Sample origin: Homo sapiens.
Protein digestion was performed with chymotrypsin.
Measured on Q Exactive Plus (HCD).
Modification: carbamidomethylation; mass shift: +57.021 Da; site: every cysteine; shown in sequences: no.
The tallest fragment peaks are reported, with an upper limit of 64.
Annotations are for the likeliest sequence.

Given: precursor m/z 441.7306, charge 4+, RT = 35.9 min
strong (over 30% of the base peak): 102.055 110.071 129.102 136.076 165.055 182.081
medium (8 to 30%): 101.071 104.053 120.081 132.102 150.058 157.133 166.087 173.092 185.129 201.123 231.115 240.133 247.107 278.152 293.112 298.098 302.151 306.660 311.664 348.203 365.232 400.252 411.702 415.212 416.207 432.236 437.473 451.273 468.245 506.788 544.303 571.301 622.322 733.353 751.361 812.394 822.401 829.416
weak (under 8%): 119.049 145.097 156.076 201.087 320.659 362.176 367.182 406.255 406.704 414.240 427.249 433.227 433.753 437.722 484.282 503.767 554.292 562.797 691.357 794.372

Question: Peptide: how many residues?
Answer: Its length is 15 residues.

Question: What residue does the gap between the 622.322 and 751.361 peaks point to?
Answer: Peak-to-peak difference 129.039; matches glutamate (E), residue mass 129.043.

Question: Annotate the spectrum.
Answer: 150.058 y1, 278.152 y2, 406.255 y3, 622.322 y5, 311.664 y5^2, 751.361 y6, 822.401 y7, 411.702 y7^2, 468.245 y8^2, 503.767 y9^2, 554.292 y10^2, 365.232 b3, 829.416 b7, 415.212 b7^2, 733.353 y6-H2O, 367.182 y6-H2O^2, 348.203 b3-NH3, 320.659 b5-NH3^2, 812.394 b7-NH3, 406.704 b7-NH3^2, 562.797 b10-H2O^2, 437.473 precursor-NH3^4, 145.097 internal TA-CO, 157.133 internal AL-CO, 173.092 internal TA, 185.129 internal AL, 201.087 internal AE, 293.112 internal YE, 102.055 immonium E, 104.053 immonium M, 110.071 immonium H, 136.076 immonium Y, 437.722 precursor-NH3^4 isotope

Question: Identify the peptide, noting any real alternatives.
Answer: KVHYETALAESEKKM - confident